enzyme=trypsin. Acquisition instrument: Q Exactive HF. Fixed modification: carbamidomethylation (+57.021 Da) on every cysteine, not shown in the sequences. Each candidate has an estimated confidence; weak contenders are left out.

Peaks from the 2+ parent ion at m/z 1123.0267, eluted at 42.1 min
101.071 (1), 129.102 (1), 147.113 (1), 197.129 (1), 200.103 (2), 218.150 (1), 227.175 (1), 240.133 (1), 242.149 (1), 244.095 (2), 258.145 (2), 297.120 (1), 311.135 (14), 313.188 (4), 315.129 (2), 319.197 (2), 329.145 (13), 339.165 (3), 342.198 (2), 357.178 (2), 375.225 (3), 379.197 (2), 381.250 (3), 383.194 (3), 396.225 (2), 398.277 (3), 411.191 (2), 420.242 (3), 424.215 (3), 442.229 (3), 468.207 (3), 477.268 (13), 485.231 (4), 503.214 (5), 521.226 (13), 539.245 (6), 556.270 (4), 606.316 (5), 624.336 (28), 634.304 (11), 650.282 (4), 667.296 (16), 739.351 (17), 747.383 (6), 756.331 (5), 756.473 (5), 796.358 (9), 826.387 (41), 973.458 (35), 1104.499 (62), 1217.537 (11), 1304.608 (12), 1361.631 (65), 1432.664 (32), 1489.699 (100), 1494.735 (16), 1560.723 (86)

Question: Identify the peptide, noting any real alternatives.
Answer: EAQLNEAGAGSIMFSDFGTTAK
Estimated confidence: 0.99

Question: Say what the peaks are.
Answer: y1 = 147.113, y2 = 218.150, y3 = 319.197, y4 = 420.242, y5 = 477.268, y6 = 624.336, y7 = 739.351, y8 = 826.387, y9 = 973.458, y10 = 1104.499, y12 = 1304.608, y13 = 1361.631, y14 = 1432.664, y15 = 1489.699, y16 = 1560.723, b3 = 329.145, b4 = 442.229, b5 = 556.270, y1-H2O = 129.102, y6-H2O = 606.316, b3-H2O = 311.135, b4-H2O = 424.215, b5-NH3 = 539.245, b6-H2O = 667.296, b8-NH3 = 796.358, internal AQ = 200.103, internal GSI-H2O = 240.133, internal QL = 242.149, internal GSI = 258.145, internal NEA-H2O = 297.120, internal AQL = 313.188, internal NEA = 315.129, internal LNE-H2O = 339.165, internal LNE = 357.178, internal QLNE = 485.231, immonium Q = 101.071

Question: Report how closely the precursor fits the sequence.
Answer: Error in ppm: +0.9 (calculated m/z 1123.0257).

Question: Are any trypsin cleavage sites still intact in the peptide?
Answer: It has none.

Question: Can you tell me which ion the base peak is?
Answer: m/z 1489.699 is identified as y15, representing the last 15 residues (GAGSIMFSDFGTTAK), charge 1+.